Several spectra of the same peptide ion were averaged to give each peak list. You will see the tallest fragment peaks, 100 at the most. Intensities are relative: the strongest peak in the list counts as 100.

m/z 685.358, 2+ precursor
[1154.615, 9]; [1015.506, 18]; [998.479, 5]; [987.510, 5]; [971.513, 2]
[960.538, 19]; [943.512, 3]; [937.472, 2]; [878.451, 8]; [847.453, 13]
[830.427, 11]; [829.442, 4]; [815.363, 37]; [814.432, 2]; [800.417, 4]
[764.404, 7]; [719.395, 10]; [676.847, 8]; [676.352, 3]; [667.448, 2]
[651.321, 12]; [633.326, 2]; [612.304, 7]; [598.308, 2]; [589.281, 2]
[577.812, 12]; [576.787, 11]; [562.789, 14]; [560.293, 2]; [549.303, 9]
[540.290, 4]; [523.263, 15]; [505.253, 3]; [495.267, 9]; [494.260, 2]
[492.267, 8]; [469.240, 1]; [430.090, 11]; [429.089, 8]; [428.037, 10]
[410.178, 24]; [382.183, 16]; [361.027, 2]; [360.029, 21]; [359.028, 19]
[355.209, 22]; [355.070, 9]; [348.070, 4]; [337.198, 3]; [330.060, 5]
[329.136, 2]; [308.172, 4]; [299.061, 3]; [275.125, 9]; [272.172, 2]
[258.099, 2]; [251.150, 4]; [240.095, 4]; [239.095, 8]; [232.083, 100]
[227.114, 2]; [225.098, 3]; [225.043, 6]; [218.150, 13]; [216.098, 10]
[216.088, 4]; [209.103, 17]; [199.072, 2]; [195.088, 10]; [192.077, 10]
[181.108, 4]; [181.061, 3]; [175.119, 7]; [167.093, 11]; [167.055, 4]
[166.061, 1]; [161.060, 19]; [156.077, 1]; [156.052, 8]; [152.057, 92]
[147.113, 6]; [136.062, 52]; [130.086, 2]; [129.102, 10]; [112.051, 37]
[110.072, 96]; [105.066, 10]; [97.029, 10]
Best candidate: SQGHLQINHHAK (prob. 99%)
Modifications: none
Chemical formula: C58H92N22O17
Theoretical neutral mass: 1368.7011 Da
Matched intensity: 40%
Cleavages seen: 10 of 11
Order taken from the database: S1-Q2
Ions assigned:
| m/z | ion |
|---|---|
| 110.07 | immonium H |
| 410.18 | b4 |
| 355.21 | y3 |
| 960.54 | y8 |
| 1015.51 | b9 |
| 382.18 | a4 |
| 523.26 | b5 |
| 218.15 | y2 |
| 847.45 | y7 |
| 651.32 | b6 |
| 577.81 | y10++ |
| 576.79 | b10++ |
| 830.43 | y7-NH3 |
| 719.40 | y6 |
| 129.10 | y1-H2O |
| 216.10 | b2 |
| 495.27 | a5 |
| 549.30 | y9++ |
| 1154.62 | y10 |
| 676.85 | precursor-NH3++ |
| 492.27 | y4 |
| 878.45 | b8 |
| 612.30 | b11++ |
| 764.40 | b7 |
| 147.11 | y1 |
| 987.51 | a9 |
| 998.48 | b9-NH3 |
| 308.17 | internal GHL |
| 943.51 | y8-NH3 |
| 676.35 | precursor-H2O++ |
| 337.20 | y3-H2O |
| 505.25 | b5-H2O |
| 130.09 | y1-NH3 |
| 589.28 | y5-NH3 |
| 199.07 | b2-NH3 |

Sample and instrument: The sample analysed here came from Escherichia coli. Acquired with HCD fragmentation.